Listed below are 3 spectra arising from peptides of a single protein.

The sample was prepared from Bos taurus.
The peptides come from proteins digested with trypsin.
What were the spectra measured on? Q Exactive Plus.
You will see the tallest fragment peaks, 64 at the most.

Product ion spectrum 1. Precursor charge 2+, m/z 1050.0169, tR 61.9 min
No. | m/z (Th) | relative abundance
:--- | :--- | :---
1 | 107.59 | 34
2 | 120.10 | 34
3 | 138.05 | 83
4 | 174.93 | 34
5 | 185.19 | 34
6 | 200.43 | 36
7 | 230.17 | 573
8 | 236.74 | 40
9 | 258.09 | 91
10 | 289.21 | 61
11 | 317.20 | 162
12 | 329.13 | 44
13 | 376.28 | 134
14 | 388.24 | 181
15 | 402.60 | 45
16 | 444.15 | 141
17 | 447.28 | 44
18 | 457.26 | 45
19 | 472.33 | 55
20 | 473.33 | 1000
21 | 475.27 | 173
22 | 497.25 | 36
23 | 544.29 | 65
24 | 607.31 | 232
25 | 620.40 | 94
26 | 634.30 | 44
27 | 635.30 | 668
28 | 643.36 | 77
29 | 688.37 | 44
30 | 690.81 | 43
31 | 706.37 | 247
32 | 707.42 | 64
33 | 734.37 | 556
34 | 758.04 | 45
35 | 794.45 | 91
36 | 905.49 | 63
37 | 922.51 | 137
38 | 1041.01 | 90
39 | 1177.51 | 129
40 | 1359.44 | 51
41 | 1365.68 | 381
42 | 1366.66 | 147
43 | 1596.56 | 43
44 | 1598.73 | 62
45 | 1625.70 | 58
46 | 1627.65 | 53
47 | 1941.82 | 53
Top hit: [TMT6plex]-SASC[Carbamidomethyl]VPC[Carbamidomethyl]ADQSSFPK[TMT6plex] - 99%
Fragment assignments:
y2+	473.33
b4+	635.30
cleaved tag	230.17
b5+	734.37
y10+	1365.68
a5+	706.37
a4+	607.31
b2+	388.24
b3+	475.27
b1+	317.20
internal PC[Carbamidomethyl]AD	444.15
y6+	922.51
y1+	376.28
b9+	1177.51
y3+	620.40
y5+	794.45
internal PC[Carbamidomethyl]	258.09
p-H2O++	1041.01
y4+	707.42
y6-NH3+	905.49
a1+	289.21
b3-H2O+	457.26
a3+	447.28
internal PC[Carbamidomethyl]A	329.13

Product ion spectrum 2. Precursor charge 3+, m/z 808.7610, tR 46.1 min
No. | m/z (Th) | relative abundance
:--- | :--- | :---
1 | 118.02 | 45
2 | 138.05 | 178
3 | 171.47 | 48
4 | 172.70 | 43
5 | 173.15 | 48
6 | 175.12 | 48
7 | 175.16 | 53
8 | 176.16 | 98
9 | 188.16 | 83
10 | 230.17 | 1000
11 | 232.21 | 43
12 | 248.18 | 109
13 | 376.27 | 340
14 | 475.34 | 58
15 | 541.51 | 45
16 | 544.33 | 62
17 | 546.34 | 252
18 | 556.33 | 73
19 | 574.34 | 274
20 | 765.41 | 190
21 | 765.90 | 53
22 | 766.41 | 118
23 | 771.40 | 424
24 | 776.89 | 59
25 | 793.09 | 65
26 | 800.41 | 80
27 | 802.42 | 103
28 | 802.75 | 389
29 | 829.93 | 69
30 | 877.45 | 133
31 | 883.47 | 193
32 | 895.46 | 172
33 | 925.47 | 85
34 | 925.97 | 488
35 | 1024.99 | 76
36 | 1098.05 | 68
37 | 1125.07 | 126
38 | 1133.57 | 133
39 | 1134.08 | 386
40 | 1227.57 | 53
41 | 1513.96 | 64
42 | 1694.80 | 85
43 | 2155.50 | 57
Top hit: ESK[TMT6plex]PPDSSK[TMT6plex]DEC[Carbamidomethyl]MVK[TMT6plex] - 99%
Fragment assignments:
cleaved tag	230.17
y12++	925.97
y9++	771.40
p-H2O+++	802.75
y1+	376.27
b3+	574.34
a3+	546.34
b6+	883.47
b10++	765.41
y5+	895.46
y11++	877.45
y4+	766.41
b3-H2O+	556.33
b11++	829.93
y2+	475.34

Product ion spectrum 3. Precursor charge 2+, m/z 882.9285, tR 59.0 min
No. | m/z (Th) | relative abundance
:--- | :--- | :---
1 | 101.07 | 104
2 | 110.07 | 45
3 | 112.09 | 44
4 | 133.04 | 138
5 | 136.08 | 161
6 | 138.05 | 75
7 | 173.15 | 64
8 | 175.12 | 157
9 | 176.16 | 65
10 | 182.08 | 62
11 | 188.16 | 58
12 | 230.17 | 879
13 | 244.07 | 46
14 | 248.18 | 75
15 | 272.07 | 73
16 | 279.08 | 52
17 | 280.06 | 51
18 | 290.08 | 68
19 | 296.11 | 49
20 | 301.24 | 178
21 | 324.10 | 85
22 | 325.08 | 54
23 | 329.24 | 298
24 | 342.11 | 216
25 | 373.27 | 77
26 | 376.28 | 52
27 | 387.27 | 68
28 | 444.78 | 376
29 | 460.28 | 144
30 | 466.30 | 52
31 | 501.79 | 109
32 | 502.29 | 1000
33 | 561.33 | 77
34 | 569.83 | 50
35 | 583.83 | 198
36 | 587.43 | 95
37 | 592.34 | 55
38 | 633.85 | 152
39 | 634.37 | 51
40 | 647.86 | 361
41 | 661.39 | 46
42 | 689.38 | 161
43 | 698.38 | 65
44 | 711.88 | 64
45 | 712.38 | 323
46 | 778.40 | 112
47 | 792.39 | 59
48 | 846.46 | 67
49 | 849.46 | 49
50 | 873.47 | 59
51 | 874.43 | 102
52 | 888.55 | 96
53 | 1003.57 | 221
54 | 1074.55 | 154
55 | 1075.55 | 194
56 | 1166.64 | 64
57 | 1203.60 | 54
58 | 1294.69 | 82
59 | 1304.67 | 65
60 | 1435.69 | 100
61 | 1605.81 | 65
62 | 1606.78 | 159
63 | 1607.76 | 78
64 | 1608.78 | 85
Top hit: [TMT6plex]-K[TMT6plex]SVDDYQEC[Carbamidomethyl]Y - 99%
Fragment assignments:
b5++	502.29
cleaved tag	230.17
b7++	647.86
b8++	712.38
b5+	1003.57
y2+	342.11
b6++	583.83
imm Y	136.08
imm C(cam)	133.04
imm Q	101.07
p-NH3++	874.43
b4+	888.55
b1+	587.43
y2-H2O+	324.10
b7+	1294.69
b6+	1166.64
y1+	182.08
b9++	792.39

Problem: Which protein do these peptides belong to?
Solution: Serotransferrin (TF, Q29443).

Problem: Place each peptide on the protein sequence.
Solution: SASCVPCADQSSFPK (173-187), KSVDDYQECY (256-265), ESKPPDSSKDECMVK (351-365).

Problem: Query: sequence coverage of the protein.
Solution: They cover 40 of 704 residues (6%).